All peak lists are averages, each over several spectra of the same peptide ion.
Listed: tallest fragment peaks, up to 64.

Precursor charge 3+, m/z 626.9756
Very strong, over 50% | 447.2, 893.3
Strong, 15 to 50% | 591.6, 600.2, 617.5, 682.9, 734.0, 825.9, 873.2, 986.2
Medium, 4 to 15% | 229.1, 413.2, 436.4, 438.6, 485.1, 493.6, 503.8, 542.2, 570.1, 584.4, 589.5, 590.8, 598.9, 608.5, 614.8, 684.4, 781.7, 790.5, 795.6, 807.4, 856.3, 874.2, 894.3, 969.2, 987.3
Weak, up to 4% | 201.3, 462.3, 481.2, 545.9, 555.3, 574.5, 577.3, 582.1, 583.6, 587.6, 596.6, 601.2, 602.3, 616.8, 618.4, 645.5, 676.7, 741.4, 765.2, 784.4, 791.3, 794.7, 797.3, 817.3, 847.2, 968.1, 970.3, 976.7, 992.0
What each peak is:
ion	m/z
y6	682.9
y8	893.3
y8(2+)	447.2
y9(2+)	503.8
y10(2+)	577.3
y12(2+)	676.7
y13(2+)	734.0
y14(2+)	790.5
y15(2+)	825.9
b2	229.1
b4	413.2
b8	873.2
b9	986.2
b9(2+)	493.6
b10(2+)	542.2
b11(2+)	598.9
y8-NH3(2+) or y8-H2O(2+)	438.6
b8 M+1	874.2
y8 M+1	894.3
b9 M+1	987.3
Proposed peptide: DLALNQAM[+15.9949]IPLGSC[+57.0215]TMK
Chance of being right: 0.99
Elemental formula: C78H135N21O26S3 | Monoisotopic mass: 1877.9049 Da | Source protein: Glycine dehydrogenase (decarboxylating) (gcvP, P33195) | Order taken from the database: D1-L2, Q6-A7, G12-K17

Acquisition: Species: Escherichia coli. Ion dissociation was performed by CID. Fragment masses are of low resolution, good to about 0.5 m/z.